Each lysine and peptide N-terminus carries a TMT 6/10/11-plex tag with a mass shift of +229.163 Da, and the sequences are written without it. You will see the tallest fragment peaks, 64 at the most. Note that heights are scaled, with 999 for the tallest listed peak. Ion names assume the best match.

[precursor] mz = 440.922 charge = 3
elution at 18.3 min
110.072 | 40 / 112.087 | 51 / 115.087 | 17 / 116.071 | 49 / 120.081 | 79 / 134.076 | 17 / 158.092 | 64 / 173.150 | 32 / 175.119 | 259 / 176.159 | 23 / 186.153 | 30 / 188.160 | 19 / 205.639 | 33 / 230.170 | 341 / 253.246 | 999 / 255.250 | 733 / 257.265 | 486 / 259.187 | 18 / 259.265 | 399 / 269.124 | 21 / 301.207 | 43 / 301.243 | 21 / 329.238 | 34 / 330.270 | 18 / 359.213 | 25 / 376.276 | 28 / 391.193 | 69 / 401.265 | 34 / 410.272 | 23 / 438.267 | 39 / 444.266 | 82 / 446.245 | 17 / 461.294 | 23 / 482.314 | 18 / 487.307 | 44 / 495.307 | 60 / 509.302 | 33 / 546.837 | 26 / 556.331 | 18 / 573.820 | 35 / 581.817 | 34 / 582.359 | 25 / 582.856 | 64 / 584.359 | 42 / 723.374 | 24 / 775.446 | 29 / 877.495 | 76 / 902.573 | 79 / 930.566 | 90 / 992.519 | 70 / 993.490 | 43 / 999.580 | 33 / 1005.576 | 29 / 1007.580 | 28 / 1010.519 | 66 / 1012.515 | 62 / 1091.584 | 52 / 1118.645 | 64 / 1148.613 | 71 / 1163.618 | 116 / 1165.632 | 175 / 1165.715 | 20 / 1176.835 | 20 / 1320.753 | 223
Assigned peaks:
m/z 175.119: y1 +R
m/z 391.193: y3 +SE
m/z 877.495: y5 +KE
m/z 992.519: y6 +D
m/z 329.238: b1 +V
m/z 444.266: b2 +D
m/z 401.265: b3++ +K
m/z 930.566: b4 +E
m/z 509.302: b5++ +S
m/z 573.820: b6++ +E
m/z 158.092: y1-NH3
m/z 999.580: b5-H2O
m/z 301.243: a1
m/z 902.573: a4
m/z 1320.753: parent
m/z 112.087: immonium R-NH3
m/z 230.170: cleaved tag
Sequence: VDKESER [very high, 99%]
Calculated mass: 1319.7451 Da; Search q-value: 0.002; Neutral mass: 1319.744 Da

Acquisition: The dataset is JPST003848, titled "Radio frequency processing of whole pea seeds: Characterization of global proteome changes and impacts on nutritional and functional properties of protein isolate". The sample is from Lathyrus oleraceus subsp. oleraceus. Conditions of this sample: material: seed protein isolate. The proteins had been digested by trypsin. Run on Q Exactive.